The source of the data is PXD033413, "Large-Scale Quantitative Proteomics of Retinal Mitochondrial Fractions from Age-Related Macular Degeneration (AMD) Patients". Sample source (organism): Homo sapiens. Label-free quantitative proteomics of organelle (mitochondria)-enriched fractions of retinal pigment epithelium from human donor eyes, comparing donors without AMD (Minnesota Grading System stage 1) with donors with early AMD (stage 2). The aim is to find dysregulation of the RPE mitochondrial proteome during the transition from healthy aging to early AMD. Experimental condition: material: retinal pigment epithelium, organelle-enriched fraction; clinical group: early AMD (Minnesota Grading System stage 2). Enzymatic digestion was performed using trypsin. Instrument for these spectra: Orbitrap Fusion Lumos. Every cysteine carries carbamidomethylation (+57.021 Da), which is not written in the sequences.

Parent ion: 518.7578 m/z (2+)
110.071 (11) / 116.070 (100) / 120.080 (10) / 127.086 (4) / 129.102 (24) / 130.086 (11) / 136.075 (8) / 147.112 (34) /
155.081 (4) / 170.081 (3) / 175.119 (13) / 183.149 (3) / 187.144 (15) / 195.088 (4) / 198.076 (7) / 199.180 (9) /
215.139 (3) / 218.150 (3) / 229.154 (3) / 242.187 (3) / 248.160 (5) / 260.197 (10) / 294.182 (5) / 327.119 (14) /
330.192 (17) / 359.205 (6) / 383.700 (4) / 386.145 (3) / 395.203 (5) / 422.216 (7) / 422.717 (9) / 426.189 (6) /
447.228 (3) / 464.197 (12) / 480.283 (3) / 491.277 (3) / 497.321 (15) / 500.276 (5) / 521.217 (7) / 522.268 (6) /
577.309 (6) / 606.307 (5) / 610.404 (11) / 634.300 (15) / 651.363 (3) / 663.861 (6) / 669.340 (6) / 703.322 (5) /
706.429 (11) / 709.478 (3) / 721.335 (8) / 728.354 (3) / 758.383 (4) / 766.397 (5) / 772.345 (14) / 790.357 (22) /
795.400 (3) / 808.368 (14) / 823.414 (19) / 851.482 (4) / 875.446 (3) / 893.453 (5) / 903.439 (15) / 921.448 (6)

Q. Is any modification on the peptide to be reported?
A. No reportable modification.

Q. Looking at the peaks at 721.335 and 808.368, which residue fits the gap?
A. Taking the difference yields 87.033, in agreement with serine (S), residue mass 87.032.

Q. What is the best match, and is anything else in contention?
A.
1. YYHGLSSLP [99%]

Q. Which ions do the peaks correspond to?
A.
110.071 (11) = immonium H / 116.070 (100) = y1 / 120.080 (10) = none / 127.086 (4) = none / 129.102 (24) = none / 130.086 (11) = none / 136.075 (8) = immonium Y / 147.112 (34) = none /
155.081 (4) = none / 170.081 (3) = none / 175.119 (13) = none / 183.149 (3) = none / 187.144 (15) = none / 195.088 (4) = none / 198.076 (7) = none / 199.180 (9) = none /
215.139 (3) = none / 218.150 (3) = none / 229.154 (3) = y2 / 242.187 (3) = none / 248.160 (5) = none / 260.197 (10) = none / 294.182 (5) = none / 327.119 (14) = none /
330.192 (17) = none / 359.205 (6) = none / 383.700 (4) = none / 386.145 (3) = none / 395.203 (5) = int HGLS / 422.216 (7) = none / 422.717 (9) = none / 426.189 (6) = none /
447.228 (3) = none / 464.197 (12) = b3 / 480.283 (3) = none / 491.277 (3) = none / 497.321 (15) = none / 500.276 (5) = none / 521.217 (7) = b4 / 522.268 (6) = none /
577.309 (6) = none / 606.307 (5) = a5 / 610.404 (11) = none / 634.300 (15) = b5 / 651.363 (3) = none / 663.861 (6) = none / 669.340 (6) = none / 703.322 (5) = b6-H2O /
706.429 (11) = none / 709.478 (3) = none / 721.335 (8) = b6 / 728.354 (3) = none / 758.383 (4) = none / 766.397 (5) = none / 772.345 (14) = none / 790.357 (22) = b7-H2O /
795.400 (3) = none / 808.368 (14) = b7 / 823.414 (19) = none / 851.482 (4) = none / 875.446 (3) = none / 893.453 (5) = a8 / 903.439 (15) = b8-H2O / 921.448 (6) = b8